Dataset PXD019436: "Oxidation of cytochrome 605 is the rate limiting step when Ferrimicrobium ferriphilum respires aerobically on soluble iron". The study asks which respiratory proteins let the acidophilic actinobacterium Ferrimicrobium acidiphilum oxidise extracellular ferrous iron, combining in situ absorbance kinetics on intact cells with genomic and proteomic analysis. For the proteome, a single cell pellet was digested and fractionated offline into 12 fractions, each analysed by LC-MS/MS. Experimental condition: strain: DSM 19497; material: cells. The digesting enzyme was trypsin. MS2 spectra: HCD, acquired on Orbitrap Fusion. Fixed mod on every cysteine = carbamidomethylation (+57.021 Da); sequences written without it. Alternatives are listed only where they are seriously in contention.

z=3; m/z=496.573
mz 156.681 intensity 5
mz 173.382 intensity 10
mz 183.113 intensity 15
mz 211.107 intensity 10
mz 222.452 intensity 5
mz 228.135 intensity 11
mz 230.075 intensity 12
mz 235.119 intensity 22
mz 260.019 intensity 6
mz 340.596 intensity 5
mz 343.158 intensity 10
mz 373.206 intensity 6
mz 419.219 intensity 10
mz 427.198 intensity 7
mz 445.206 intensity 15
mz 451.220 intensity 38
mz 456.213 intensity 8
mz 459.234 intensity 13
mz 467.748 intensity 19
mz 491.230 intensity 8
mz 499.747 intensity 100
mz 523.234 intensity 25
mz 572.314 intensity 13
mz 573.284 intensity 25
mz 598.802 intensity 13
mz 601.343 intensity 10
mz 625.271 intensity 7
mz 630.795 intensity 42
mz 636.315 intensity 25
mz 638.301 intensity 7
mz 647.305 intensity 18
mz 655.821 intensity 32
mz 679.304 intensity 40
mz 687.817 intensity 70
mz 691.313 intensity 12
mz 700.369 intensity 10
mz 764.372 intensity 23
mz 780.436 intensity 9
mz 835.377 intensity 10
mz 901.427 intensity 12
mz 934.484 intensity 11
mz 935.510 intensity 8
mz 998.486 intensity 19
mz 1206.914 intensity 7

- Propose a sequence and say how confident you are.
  {"LNDFPHQLSGGM(ox)R": "99%"}

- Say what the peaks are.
  211.107 (b2-NH3), 228.135 (b2), 235.119 (int PH), 343.158 (b3), 419.219 (y8-CH4SO 2+), 451.220 (y8 2+), 459.234 (y5-CH4SO), 467.748 (y9-CH4SO 2+), 491.230 (y9-NH3 2+), 499.747 (y9 2+), 523.234 (y5), 572.314 (y6-CH4SO), 573.284 (y10 2+), 630.795 (y11 2+), 636.315 (y6), 655.821 (y12-CH4SO 2+), 679.304 (y12-NH3 2+), 687.817 (y12 2+), 764.372 (y7), 835.377 (b7-NH3), 901.427 (y8), 934.484 (y9-CH4SO), 998.486 (y9)

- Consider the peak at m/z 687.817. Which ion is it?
  The ion at m/z 687.817 is y12 2+, corresponding to the last 12 residues (NDFPHQLSGGMR), charge 2+.

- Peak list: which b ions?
  b2 and b3.

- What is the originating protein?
  Glutathione import ATP-binding protein GsiA (gsiA1, A0A0D8FYT6), residues 148 to 160.

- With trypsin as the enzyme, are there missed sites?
  None.